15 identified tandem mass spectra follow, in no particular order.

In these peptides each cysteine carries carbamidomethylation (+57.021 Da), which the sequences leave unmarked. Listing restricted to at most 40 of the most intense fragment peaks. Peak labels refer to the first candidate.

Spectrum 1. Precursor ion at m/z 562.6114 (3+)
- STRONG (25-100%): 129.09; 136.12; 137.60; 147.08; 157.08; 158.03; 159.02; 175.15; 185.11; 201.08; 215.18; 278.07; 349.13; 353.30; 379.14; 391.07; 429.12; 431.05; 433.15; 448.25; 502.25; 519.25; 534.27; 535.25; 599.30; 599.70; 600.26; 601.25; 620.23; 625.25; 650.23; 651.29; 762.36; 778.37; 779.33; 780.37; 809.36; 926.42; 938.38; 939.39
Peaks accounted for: 147.08 is y1, 278.07 is y2, 349.13 is y3, 448.25 is y4, 650.23 is y6, 778.37 is y8, 620.23 is b12 2+, 129.09 is y1-H2O, 779.33 is y8 isotope
Sequence: FTQGLVDFGASDVAMK
Posterior probability: 90%
Close rivals: none close
Matched intensity: 27%
Cleavages seen: 6 of 15
Species: Trichodesmium erythraeum
Observed mass: 1684.812 Da

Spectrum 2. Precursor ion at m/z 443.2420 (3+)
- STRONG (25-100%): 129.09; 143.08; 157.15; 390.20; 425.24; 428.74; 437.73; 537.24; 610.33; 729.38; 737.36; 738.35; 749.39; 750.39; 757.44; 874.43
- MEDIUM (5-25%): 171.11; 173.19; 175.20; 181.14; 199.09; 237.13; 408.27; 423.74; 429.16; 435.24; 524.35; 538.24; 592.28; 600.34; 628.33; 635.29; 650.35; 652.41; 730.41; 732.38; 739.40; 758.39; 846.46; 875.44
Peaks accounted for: 175.20 is y1, 390.20 is y3, 537.24 is y4, 650.35 is y5, 737.36 is y6, 874.43 is y7, 437.73 is y7 2+, 157.15 is b2, 428.74 is y7-H2O 2+, 129.09 is a2, 738.35 is y6 isotope, 875.44 is y7 isotope
Sequence: GVPTVHSLFTNR
Posterior probability: 99%
Close rivals: none close
Matched intensity: 40%
Cleavages seen: 7 of 11
Species: Trichodesmium erythraeum
Observed mass: 1326.704 Da

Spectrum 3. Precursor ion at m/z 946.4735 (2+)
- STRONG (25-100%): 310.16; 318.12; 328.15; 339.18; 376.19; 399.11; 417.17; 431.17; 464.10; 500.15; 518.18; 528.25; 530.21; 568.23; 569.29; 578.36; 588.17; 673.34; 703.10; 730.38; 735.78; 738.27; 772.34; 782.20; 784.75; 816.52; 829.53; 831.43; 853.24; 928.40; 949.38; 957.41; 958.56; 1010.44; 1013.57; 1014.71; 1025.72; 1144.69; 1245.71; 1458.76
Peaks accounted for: 431.17 is y4, 568.23 is y5, 958.56 is y8, 1144.69 is y10, 1245.71 is y11, 417.17 is b4, 518.18 is b5, 328.15 is b3-H2O, 730.38 is b7-H2O, 318.12 is y3 or a3, 569.29 is y5 isotope
Sequence: [Acetyl]-TTTATETSVNYLHIGNK
Posterior probability: 99%
Close rivals: none close
Matched intensity: 24%
Cleavages seen: 7 of 16
Species: Trichodesmium erythraeum
Observed mass: 1890.932 Da

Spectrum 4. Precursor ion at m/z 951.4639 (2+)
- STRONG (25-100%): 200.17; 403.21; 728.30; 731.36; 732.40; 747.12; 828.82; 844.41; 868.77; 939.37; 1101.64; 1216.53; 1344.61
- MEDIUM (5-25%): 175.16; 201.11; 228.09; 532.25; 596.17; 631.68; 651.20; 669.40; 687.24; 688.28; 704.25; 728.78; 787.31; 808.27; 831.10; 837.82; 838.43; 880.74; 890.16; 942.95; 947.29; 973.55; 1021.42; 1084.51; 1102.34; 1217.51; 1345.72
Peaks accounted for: 175.16 is y1, 403.21 is y3, 532.25 is y4, 731.36 is y6, 844.41 is y7, 973.55 is y8, 1101.64 is y9, 1216.53 is y10, 1344.61 is y11, 837.82 is y14 2+, 228.09 is b2, 1084.51 is y9-NH3, 669.40 is b6-NH3, 200.17 is a2, 732.40 is y6 isotope, 1217.51 is y10 isotope, 1345.72 is y11 isotope
Sequence: NISDQKDQEIAQEVER
Posterior probability: 99%
Close rivals: none close
Matched intensity: 56%
Cleavages seen: 10 of 15
Species: Trichodesmium erythraeum
Observed mass: 1900.913 Da

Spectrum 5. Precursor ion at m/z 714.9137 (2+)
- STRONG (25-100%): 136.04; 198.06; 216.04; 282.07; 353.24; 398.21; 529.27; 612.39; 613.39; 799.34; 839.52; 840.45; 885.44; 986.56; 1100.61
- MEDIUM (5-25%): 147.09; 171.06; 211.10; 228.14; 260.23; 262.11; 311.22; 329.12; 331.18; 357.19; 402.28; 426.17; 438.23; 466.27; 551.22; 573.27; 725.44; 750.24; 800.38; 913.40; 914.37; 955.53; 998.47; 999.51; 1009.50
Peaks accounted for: 147.09 is y1, 260.23 is y2, 331.18 is y3, 402.28 is y4, 612.39 is y6, 725.44 is y7, 839.52 is y8, 986.56 is y9, 1100.61 is y10, 216.04 is b2, 329.12 is b3, 914.37 is b8, 198.06 is b2-H2O, 311.22 is b3-H2O, 426.17 is b4-NH3, 573.27 is b5-NH3, 799.34 is b7-H2O, 1009.50 is b9-H2O, 613.39 is y6 isotope
Sequence: QSINFNLPLAALK
Posterior probability: 99%
Close rivals: none close
Matched intensity: 53%
Cleavages seen: 11 of 12
Species: Trichodesmium erythraeum
Observed mass: 1427.813 Da

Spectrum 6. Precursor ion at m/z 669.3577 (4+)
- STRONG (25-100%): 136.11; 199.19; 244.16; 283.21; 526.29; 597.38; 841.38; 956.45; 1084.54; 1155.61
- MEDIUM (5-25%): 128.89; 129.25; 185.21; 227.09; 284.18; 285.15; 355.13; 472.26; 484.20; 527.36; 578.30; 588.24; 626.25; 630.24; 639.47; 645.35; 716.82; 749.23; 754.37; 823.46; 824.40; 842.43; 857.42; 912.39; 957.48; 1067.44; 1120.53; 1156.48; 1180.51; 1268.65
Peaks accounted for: 244.16 is y2, 526.29 is y5, 639.47 is y6, 754.37 is y7, 841.38 is y8, 956.45 is y9, 1084.54 is y10, 1155.61 is y11, 578.30 is y11 2+, 1268.65 is y12, 716.82 is y13 2+, 283.21 is b5 2+, 823.46 is b9, 1067.44 is y10-NH3, 199.19 is a2, 227.09 is b2 or y2-NH3, 136.11 is immonium Y, 527.36 is y5 isotope, 842.43 is y8 isotope, 957.48 is y9 isotope, 1156.48 is y11 isotope
Sequence: IIKPLGSGGFGDTYLAQDSDLPGKPK
Posterior probability: 99%
Close rivals: none close
Matched intensity: 67%
Cleavages seen: 12 of 25
Observed mass: 2673.402 Da

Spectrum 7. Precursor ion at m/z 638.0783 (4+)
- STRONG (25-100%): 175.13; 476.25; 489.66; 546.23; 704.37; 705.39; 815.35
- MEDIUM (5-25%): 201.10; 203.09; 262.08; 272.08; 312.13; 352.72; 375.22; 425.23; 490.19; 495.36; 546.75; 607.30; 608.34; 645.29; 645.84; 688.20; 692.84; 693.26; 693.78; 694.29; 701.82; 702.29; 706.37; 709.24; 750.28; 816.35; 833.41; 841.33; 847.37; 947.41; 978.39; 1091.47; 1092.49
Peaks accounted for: 175.13 is y1, 262.08 is y2, 375.22 is y3, 476.25 is y4, 607.30 is y5, 704.37 is y6, 352.72 is y6 2+, 947.41 is y8, 841.33 is b8, 978.39 is b9, 489.66 is b9 2+, 1091.47 is b10, 546.23 is b10 2+, 645.29 is b12 2+, 701.82 is b13 2+, 815.35 is y7-NH3, 709.24 is b7-H2O, 692.84 is b13-H2O 2+, 705.39 is y6 isotope, 816.35 is y7-NH3 isotope, 1092.49 is b10 isotope
Sequence: NAHSLGFNHLPTLISDQPMTISR
Posterior probability: 99%
Close rivals: none close
Matched intensity: 64%
Cleavages seen: 12 of 22
Species: Trichodesmium erythraeum
Observed mass: 2548.284 Da

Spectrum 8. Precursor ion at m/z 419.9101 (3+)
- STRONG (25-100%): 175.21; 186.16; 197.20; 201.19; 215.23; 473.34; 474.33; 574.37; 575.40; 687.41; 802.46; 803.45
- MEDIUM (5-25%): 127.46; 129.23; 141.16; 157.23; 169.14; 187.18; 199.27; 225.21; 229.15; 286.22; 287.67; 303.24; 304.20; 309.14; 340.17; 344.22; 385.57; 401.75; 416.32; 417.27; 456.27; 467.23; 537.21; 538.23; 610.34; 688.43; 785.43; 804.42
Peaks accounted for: 175.21 is y1, 303.24 is y2, 416.32 is y3, 473.34 is y4, 574.37 is y5, 287.67 is y5 2+, 687.41 is y6, 344.22 is y6 2+, 802.46 is y7, 401.75 is y7 2+, 456.27 is b4, 785.43 is b7, 186.16 is a2, 286.22 is b5 2+ or y2-NH3, 474.33 is y4 isotope, 575.40 is y5 isotope, 688.43 is y6 isotope, 803.45 is y7 isotope
Sequence: NVEIDLTGLKR
Posterior probability: 99%
Close rivals: none close
Matched intensity: 62%
Cleavages seen: 7 of 10
Observed mass: 1256.708 Da

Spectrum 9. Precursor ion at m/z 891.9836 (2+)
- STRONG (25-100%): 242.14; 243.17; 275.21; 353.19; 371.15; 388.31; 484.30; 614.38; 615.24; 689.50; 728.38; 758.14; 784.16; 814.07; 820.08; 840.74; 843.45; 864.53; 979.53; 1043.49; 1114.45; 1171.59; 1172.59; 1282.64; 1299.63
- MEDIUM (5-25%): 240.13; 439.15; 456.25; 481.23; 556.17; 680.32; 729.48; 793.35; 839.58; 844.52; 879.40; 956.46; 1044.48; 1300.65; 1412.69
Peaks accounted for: 275.21 is y2, 388.31 is y3, 614.38 is y5, 728.38 is y6, 843.45 is y7, 956.46 is y8, 1043.49 is y9, 1114.45 is y10, 1171.59 is y11, 1299.63 is y12, 1412.69 is y13, 243.17 is b2, 371.15 is b3, 484.30 is b4, 1282.64 is y12-NH3, 353.19 is b3-H2O, 456.25 is a4, 729.48 is y6 isotope, 844.52 is y7 isotope, 1044.48 is y9 isotope, 1172.59 is y11 isotope, 1300.65 is y12 isotope
Sequence: LEQLQGASLDNPEIKK
Posterior probability: 99%
Close rivals: none close
Matched intensity: 64%
Cleavages seen: 12 of 15
Species: Trichodesmium erythraeum
Observed mass: 1781.953 Da

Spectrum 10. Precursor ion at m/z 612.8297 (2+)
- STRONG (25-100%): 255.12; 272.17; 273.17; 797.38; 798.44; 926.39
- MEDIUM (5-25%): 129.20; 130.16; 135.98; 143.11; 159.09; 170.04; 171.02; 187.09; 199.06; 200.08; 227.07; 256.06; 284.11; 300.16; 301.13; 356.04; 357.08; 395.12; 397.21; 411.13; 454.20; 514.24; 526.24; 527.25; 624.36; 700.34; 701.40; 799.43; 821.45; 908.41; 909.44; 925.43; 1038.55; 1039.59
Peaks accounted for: 514.24 is y4, 700.34 is y5, 797.38 is y6, 925.43 is y7, 1038.55 is y8, 300.16 is b2, 255.12 is y2-NH3, 908.41 is y7-NH3, 411.13 is b3-NH3, 272.17 is y2 or a2
Sequence: WIQPWLEPR
Posterior probability: 99%
Close rivals: none close
Matched intensity: 42%
Cleavages seen: 5 of 8
Species: Trichodesmium erythraeum
Observed mass: 1223.645 Da

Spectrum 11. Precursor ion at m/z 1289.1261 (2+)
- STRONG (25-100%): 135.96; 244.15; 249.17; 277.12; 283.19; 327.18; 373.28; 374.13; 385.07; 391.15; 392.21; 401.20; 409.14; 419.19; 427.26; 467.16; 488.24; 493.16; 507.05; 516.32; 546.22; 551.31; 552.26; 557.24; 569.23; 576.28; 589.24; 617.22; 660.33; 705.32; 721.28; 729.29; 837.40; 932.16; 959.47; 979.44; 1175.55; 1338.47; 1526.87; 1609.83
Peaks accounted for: 244.15 is y2, 373.28 is y3, 488.24 is y4, 589.24 is y5, 660.33 is y6, 959.47 is y9, 1175.55 is y11, 1338.47 is y12, 1609.83 is y15, 277.12 is b2, 837.40 is b7, 721.28 is b6-NH3, 249.17 is a2
Sequence: YLDQFAVMGTIYSESVLATDEPK
Posterior probability: 99%
Close rivals: none close
Matched intensity: 38%
Cleavages seen: 11 of 22
Species: Trichodesmium erythraeum
Observed mass: 2576.238 Da

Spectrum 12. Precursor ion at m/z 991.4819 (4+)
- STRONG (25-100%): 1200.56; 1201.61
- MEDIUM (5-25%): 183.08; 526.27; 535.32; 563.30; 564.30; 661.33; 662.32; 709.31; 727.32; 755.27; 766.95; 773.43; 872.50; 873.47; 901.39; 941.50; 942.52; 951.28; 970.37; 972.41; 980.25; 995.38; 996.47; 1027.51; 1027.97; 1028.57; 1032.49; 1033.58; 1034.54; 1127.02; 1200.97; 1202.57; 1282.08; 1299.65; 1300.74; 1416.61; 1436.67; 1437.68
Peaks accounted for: 661.33 is y6, 1200.56 is y11, 1299.65 is y12, 1436.67 is y13, 941.50 is y17 2+, 1027.51 is y19 2+, 563.30 is b5, 773.43 is b7, 872.50 is b8, 1032.49 is b9, 972.41 is y9-H2O, 535.32 is a5, 766.95 is b14 2+ or y21-H2O 3+, 564.30 is b5 isotope, 873.47 is b8 isotope, 1033.58 is b9 isotope, 1437.68 is y13 isotope
Sequence: AIQLHPLVCPAFNADFDGDQM[Oxidation]AVHVPLSLESQAEAR
Posterior probability: 90%
Close rivals: none close
Matched intensity: 52%
Cleavages seen: 10 of 35
Species: Trichodesmium erythraeum
Observed mass: 3961.898 Da

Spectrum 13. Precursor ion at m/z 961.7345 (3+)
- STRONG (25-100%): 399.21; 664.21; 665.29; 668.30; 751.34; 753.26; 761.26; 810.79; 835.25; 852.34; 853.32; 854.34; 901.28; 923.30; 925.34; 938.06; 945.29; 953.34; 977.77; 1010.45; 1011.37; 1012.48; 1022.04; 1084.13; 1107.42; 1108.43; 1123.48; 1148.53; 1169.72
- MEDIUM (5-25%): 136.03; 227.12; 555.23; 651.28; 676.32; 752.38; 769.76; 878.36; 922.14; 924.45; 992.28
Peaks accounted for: 751.34 is y6, 852.34 is y7, 923.30 is y8, 1010.45 is y9, 1123.48 is y10, 1108.43 is y19 2+, 668.30 is b6, 399.21 is b7 2+, 1107.42 is b9, 769.76 is b13-H2O 2+, 664.21 is y5 or y12 2+, 136.03 is immonium Y, 752.38 is y6 isotope, 924.45 is y8 isotope, 1011.37 is y9 isotope
Sequence: HSADAWEM[Oxidation]YGDNYGFLSATSPTMCR
Posterior probability: 90%
Close rivals: none close
Matched intensity: 45%
Cleavages seen: 8 of 24
Species: Trichodesmium erythraeum
Observed mass: 2882.182 Da

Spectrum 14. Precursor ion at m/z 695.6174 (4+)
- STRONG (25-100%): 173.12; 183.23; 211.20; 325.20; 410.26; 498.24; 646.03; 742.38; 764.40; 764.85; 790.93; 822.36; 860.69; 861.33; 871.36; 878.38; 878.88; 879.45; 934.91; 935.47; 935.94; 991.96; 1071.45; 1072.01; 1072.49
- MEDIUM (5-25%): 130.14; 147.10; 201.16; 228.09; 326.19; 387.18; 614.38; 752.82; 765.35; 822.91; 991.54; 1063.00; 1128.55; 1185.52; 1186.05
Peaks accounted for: 147.10 is y1, 764.85 is y14 2+, 822.36 is y15 2+, 878.38 is y16 2+, 935.47 is y17 2+, 991.96 is y18 2+, 1072.01 is y19 2+, 1128.55 is y20 2+, 752.82 is y20 3+, 1185.52 is y21 2+, 860.69 is y23 3+, 201.16 is b2, 130.14 is y1-NH3, 228.09 is y2-H2O, 173.12 is a2, 1063.00 is y19-NH3 2+ or y19-H2O 2+
Sequence: TVPLNLCLILDHSGSMEGRPLETVK
Posterior probability: 90%
Close rivals: none close
Matched intensity: 40%
Cleavages seen: 10 of 24
Species: Trichodesmium erythraeum
Observed mass: 2778.440 Da

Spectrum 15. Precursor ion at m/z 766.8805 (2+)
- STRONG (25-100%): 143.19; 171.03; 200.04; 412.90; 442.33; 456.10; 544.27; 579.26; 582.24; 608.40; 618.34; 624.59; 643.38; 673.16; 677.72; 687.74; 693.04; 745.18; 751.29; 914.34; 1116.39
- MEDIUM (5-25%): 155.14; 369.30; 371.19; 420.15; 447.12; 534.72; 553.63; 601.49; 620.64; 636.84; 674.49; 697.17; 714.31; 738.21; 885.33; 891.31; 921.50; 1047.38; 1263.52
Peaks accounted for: 1116.39 is y11, 1263.52 is y12, 171.03 is b2, 643.38 is b13 2+, 456.10 is b5-H2O, 143.19 is a2
Sequence: AVVFGDNTHAAAMTK
Posterior probability: 90%
Close rivals: none close
Matched intensity: 16%
Cleavages seen: 4 of 14
Species: Trichodesmium erythraeum
Observed mass: 1531.746 Da

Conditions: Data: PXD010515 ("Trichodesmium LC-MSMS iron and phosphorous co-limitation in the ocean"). The material is from Trichodesmium erythraeum IMS101. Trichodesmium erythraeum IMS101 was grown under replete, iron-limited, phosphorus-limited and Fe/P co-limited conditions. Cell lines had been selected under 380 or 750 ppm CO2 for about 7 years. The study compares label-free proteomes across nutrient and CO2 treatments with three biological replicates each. Sample details: strain: IMS101. Proteins were subjected to digestion with trypsin. Instrument: Orbitrap Fusion. MS2 resolution: low (0.5 m/z tolerance).